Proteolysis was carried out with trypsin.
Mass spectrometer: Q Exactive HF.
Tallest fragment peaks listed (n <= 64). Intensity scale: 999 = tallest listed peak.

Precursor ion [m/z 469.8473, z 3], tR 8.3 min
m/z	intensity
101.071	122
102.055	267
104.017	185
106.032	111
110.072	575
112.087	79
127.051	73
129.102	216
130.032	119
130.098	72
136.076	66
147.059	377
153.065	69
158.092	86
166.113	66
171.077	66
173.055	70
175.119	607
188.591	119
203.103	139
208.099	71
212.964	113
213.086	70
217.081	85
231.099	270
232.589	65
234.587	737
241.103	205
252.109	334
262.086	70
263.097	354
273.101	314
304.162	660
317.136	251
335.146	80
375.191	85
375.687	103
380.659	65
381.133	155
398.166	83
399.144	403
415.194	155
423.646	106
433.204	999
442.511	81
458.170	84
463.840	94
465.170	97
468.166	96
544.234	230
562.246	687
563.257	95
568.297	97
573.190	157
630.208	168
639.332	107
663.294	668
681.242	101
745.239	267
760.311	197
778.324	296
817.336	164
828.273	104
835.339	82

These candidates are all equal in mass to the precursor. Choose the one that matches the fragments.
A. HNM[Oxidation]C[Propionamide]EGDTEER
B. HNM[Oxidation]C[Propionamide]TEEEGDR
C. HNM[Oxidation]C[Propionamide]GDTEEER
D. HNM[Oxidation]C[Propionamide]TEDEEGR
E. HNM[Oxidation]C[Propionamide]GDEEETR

The answer is HNM[Oxidation]C[Propionamide]GDTEEER, option C.

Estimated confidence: secure
Peak assignments: {"E immonium": 102.06, "H immonium": 110.07, "R-NH3 immonium": 112.09, "y1-NH3+": 158.09, "int GD": 173.06, "y1+": 175.12, "int TE-CO": 203.10, "y3-H2O++": 208.10, "int TE-H2O": 213.09, "int DT": 217.08, "int TE": 231.10, "b2+": 252.11, "int NM[Oxidation]": 262.09, "y2+": 304.16, "b3-CH4SO+": 335.15, "y6-H2O++": 380.66, "b3-H2O+": 381.13, "b3+": 399.14, "y3-H2O+": 415.19, "b7++": 423.65, "y3+": 433.20, "precursor-H2O+++": 463.84, "y4-H2O+": 544.23, "y4+": 562.25, "b4+": 573.19, "b5+": 630.21, "y5+": 663.29, "b6-CH4SO+": 681.24, "b6+": 745.24, "y6-H2O+": 760.31, "y6+": 778.32, "y7-H2O+": 817.34, "b7-H2O+": 828.27, "y7+": 835.34}